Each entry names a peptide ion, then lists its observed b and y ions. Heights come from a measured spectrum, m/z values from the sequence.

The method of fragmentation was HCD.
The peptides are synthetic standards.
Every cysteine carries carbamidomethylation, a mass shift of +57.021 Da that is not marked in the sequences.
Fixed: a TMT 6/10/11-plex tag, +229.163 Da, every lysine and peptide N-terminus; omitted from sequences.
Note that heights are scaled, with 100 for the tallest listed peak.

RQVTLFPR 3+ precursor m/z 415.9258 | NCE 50
{175.119, 100} y1+
{386.271, 66} b1+
{272.172, 50} y2+
{193.639, 33} b1++
{257.669, 28} b2++
{419.240, 17} y3+
{532.324, 15} y4+
{307.203, 11} b3++
{357.727, 11} b4++
{210.124, 9} y3++
{633.372, 9} y5+
{514.330, 7} b2+
{714.446, 6} b4+
{613.398, 5} b3+
{732.440, 3} y6+
{860.499, 2} y7+
{414.269, 1} b5++

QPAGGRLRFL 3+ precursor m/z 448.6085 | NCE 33
{358.229, 100} b1+
{493.798, 34} y9++
{120.081, 12} imm F
{548.355, 11} y4+
{132.102, 9} y1+
{398.735, 8} b6++
{435.271, 7} y3+
{526.319, 7} b3+
{279.170, 6} y2+
{455.282, 3} b2+
{583.340, 3} b4+
{445.272, 2} y8++
{533.328, 2} b8++
{640.362, 2} b5+
{986.589, 2} y9+
{381.243, 1} y6++
{409.753, 1} y7++

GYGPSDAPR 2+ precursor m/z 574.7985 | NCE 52
{175.119, 100} y1+
{343.209, 95} y3+
{507.276, 64} b3+
{287.192, 55} b1+
{272.172, 37} y2+
{450.255, 32} b2+
{806.388, 27} b6+
{691.361, 7} b5+
{458.236, 3} y4+
{699.342, 3} y7+
{545.268, 2} y5+
{642.321, 2} y6+
{862.405, 1} y8+

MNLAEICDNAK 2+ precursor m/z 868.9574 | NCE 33
{376.276, 100} y1+
{788.417, 83} b5+
{561.356, 74} y3+
{475.254, 63} b2+
{588.338, 50} b3+
{659.375, 50} b4+
{949.497, 48} y6+
{1149.577, 47} y8+
{836.413, 44} y5+
{1176.559, 42} b8+
{361.211, 39} b1+
{901.501, 38} b6+
{1376.704, 29} y10+
{1078.540, 28} y7+
{1361.639, 22} b10+
{447.313, 21} y2+
{1262.661, 21} y9+
{1290.602, 9} b9+

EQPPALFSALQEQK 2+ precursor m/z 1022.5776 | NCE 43
{359.213, 100} b1+
{487.271, 48} b2+
{376.276, 19} y1+
{504.334, 15} y2+
{584.324, 8} b3+
{633.377, 8} y3+
{752.414, 8} b5+
{761.435, 7} y4+
{874.520, 5} y5+
{865.498, 4} b6+
{1032.589, 4} y7+
{945.557, 3} y6+
{1012.567, 2} b7+
{1179.657, 2} y8+
{681.377, 1} b4+
{779.446, 1} y12++
{1099.599, 1} b8+

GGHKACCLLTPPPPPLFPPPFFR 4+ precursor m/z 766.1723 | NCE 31
{778.926, 100} b10++
{760.414, 91} y6+
{551.971, 63} b11+++
{1117.619, 59} y9+
{728.402, 52} b9++
{1214.672, 46} y10+
{656.366, 40} y11++
{753.419, 38} y13++
{607.840, 37} y10++
{671.860, 32} b8++
{380.711, 29} y6++
{907.482, 27} y7+
{1311.725, 24} y11+
{704.892, 23} y12++
{663.361, 22} y5+
{448.242, 18} b8+++
{519.620, 18} b10+++
{584.321, 17} b12+++
{615.318, 15} b7++
{649.023, 14} b14+++
{827.452, 14} b11++
{332.184, 10} y5++
{410.548, 10} b7+++
{566.309, 10} y4+
{1020.567, 9} y8+
{1021.558, 8} b15++
{485.937, 7} b9+++
{616.672, 7} b13+++
{681.374, 7} b15+++
{1556.844, 7} b10+
{175.119, 5} y1+
{875.978, 5} b12++
{1408.778, 5} y12+
{454.245, 4} y7++
{535.302, 4} b6++
{924.505, 4} b13++
{419.769, 3} b4++
{559.313, 3} y9++

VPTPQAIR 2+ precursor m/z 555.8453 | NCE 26
{782.452, 100} y7+
{329.239, 84} b1+
{175.119, 14} y1+
{936.572, 9} b7+
{823.488, 8} b6+
{527.339, 5} b3+
{752.450, 3} b5+
{584.352, 2} y5+
{391.730, 1} y7++

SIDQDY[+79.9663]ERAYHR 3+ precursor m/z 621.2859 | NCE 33
{175.119, 100} y1+
{545.313, 68} b3+
{537.729, 58} y7++
{788.399, 40} b5+
{844.369, 38} b11++
{659.272, 31} y9++
{351.693, 16} y5++
{312.178, 11} y2+
{775.840, 11} b10++
{317.202, 10} b1+
{430.286, 10} b2+
{658.790, 10} b8++
{475.241, 8} y3+
{416.215, 6} y6++
{694.308, 6} b9++
{773.328, 5} y11++
{673.372, 4} b4+
{1031.428, 4} b6+

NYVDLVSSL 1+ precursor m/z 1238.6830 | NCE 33
{721.372, 100} b4+
{834.456, 51} b5+
{507.276, 34} b2+
{933.524, 32} b6+
{606.345, 26} b3+
{344.213, 22} b1+
{1020.556, 9} b7+
{1107.588, 3} b8+